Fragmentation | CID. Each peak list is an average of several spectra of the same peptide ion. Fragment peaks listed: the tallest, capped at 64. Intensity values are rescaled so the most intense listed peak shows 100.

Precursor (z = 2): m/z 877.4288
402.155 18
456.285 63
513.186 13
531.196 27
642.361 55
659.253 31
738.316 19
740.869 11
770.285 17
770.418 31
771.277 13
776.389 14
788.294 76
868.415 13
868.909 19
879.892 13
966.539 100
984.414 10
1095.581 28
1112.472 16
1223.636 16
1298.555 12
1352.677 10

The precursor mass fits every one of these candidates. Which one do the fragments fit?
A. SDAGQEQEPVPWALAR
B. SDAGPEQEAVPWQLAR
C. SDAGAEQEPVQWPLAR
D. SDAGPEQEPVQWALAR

The answer is C.

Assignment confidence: almost certain, 99%
Ions assigned:
* 402.155 = b5
* 456.285 = y4
* 513.186 = b6-H2O
* 531.196 = b6
* 642.361 = y5
* 659.253 = b7
* 740.869 = y13++
* 770.285 = b8-H2O
* 770.418 = y6
* 771.277 = b8-NH3
* 776.389 = y14++
* 788.294 = b8
* 868.415 = parent-H2O++
* 868.909 = parent-NH3++
* 966.539 = y8
* 984.414 = b10
* 1095.581 = y9
* 1112.472 = b11
* 1223.636 = y10
* 1298.555 = b12
* 1352.677 = y11